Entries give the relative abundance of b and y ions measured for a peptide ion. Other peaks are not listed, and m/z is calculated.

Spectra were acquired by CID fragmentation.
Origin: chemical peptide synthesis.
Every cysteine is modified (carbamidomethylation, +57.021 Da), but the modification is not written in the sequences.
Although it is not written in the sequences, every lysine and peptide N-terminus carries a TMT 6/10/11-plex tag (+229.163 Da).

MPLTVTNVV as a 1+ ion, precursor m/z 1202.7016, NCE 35
361.211 5% <b1>, 458.263 1% <b2>, 571.348 9% <b3>, 672.395 20% <b4>, 771.464 30% <b5>
842.498 16% <y8>, 872.511 17% <b6>, 986.554 43% <b7>, 1085.623 100% <b8>

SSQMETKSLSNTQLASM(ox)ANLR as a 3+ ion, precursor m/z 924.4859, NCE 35
669.360 67% <b8^2>, 725.902 67% <b9^2>, 769.418 67% <b10^2>, 778.388 33% <y7>, 792.376 33% <b5>
826.440 67% <b11^2>, 876.964 33% <b12^2>, 891.472 67% <y8>, 893.424 100% <b6>, 940.993 67% <b13^2>
997.535 67% <b14^2>, 1033.054 100% <b15^2>, 1076.570 33% <b16^2>, 1299.169 33% <b20^2>

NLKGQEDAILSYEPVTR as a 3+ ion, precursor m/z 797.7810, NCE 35
344.213 3% <b1>, 407.781 3% <b3^2>, 436.292 1% <b4^2>, 457.297 2% <b2>, 472.288 23% <y4>
500.321 8% <b5^2>, 564.843 11% <b6^2>, 574.819 2% <y10^2>, 601.330 3% <y5>, 622.356 100% <b7^2>
657.875 53% <b8^2>, 714.417 51% <b9^2>, 760.883 2% <y13^2>, 764.394 13% <y6>, 770.959 35% <b10^2>
789.394 2% <y14^2>, 814.555 9% <b3>, 851.426 22% <y7>, 896.006 4% <b12^2>, 960.528 31% <b13^2>
964.510 23% <y8>, 968.023 5% <y15^2>, 999.635 2% <b5>, 1009.054 3% <b14^2>, 1024.565 6% <y16^2>
1058.588 2% <b15^2>, 1077.594 7% <y9>, 1109.112 6% <b16^2>, 1148.631 22% <y10>, 1243.705 1% <b7>
1263.658 4% <y11>, 1392.701 1% <y12>, 1427.826 1% <b9>, 1577.781 1% <y14>

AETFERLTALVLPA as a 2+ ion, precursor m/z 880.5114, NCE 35
300.192 2% <y3>, 301.207 2% <b1>, 430.250 2% <b2>, 531.298 1% <b3>, 583.381 2% <y6>
589.324 2% <b8^2>, 615.366 2% <y11^2>, 624.843 3% <b9^2>, 665.890 2% <y12^2>, 678.366 2% <b4>
681.385 18% <b10^2>, 684.429 3% <y7>, 730.411 6% <y13^2>, 730.919 61% <b11^2>, 787.461 100% <b12^2>
797.513 4% <y8>, 807.409 6% <b5>, 835.988 53% <b13^2>, 953.614 2% <y9>, 1229.725 1% <y11>
1248.679 2% <b9>, 1361.763 3% <b10>, 1459.816 1% <y13>, 1460.831 7% <b11>, 1573.915 9% <b12>

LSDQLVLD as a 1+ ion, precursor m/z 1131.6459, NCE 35
343.254 2% <b1>, 430.286 2% <b2>, 545.313 34% <b3>, 673.372 22% <b4>, 786.456 49% <b5>
885.524 100% <b6>, 998.608 80% <b7>

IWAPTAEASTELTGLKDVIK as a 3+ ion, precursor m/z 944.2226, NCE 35
343.254 27% <b1>, 376.276 46% <y1>, 489.360 22% <y2>, 529.334 28% <b2>, 530.860 6% <y5^2>
587.402 4% <y6^2>, 588.428 31% <y3>, 600.371 40% <b3>, 615.913 20% <y7^2>, 666.437 11% <y8^2>
697.423 4% <b4>, 703.455 16% <y4>, 722.979 11% <y9^2>, 787.500 11% <y10^2>, 798.471 10% <b5>
838.024 8% <y11^2>, 869.508 14% <b6>, 881.540 13% <y12^2>, 917.059 46% <y13^2>, 981.580 9% <y14^2>
998.551 12% <b7>, 1017.098 6% <y15^2>, 1060.713 15% <y5>, 1064.606 18% <b16^2>, 1067.622 11% <y16^2>
1069.588 11% <b8>, 1116.149 74% <y17^2>, 1122.120 30% <b17^2>, 1151.667 39% <y18^2>, 1156.620 12% <b9>
1171.654 24% <b18^2>, 1173.797 12% <y6>, 1228.196 51% <b19^2>, 1230.819 17% <y7>, 1244.707 100% <y19^2>
1257.668 4% <b10>, 1331.866 10% <y8>, 1386.710 8% <b11>, 1444.950 6% <y9>, 1499.794 3% <b12>
1573.993 2% <y10>, 1600.842 4% <b13>, 1657.864 5% <b14>, 1675.041 2% <y11>, 1762.073 2% <y12>
1770.948 1% <b15>, 1833.110 1% <y13>, 1962.152 1% <y14>

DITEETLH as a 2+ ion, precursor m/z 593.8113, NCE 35
269.161 7% <y2>, 345.197 6% <b1>, 370.208 9% <y3>, 421.716 1% <y7^2>, 458.281 7% <b2>
499.251 8% <y4>, 559.329 15% <b3>, 628.294 5% <y5>, 688.371 26% <b4>, 729.341 6% <y6>
817.414 28% <b5>, 842.425 4% <y7>, 918.462 50% <b6>, 1031.546 100% <b7>

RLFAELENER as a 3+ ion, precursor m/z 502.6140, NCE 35
175.119 32% <y1>, 193.639 7% <b1^2>, 250.181 3% <b2^2>, 304.162 5% <y2>, 323.716 7% <b3^2>
330.669 3% <y5^2>, 359.234 14% <b4^2>, 386.271 2% <b1>, 395.190 2% <y6^2>, 418.204 50% <y3>
423.755 89% <b5^2>, 480.297 36% <b6^2>, 544.819 64% <b7^2>, 547.247 39% <y4>, 601.840 42% <b8^2>
646.424 2% <b3>, 660.331 49% <y5>, 666.361 100% <b9^2>, 717.461 2% <b4>, 789.374 15% <y6>
846.503 5% <b5>, 860.411 8% <y7>, 959.588 2% <b6>, 1007.479 3% <y8>, 1088.630 3% <b7>
1120.563 2% <y9>

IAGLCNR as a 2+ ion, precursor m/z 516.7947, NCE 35
175.119 16% <y1>, 289.162 7% <y2>, 343.254 46% <b1>, 345.671 1% <y6^2>, 414.291 29% <b2>
449.193 7% <y3>, 471.313 67% <b3>, 562.277 11% <y4>, 584.397 64% <b4>, 619.298 35% <y5>
690.335 100% <y6>, 744.428 35% <b5>, 858.471 29% <b6>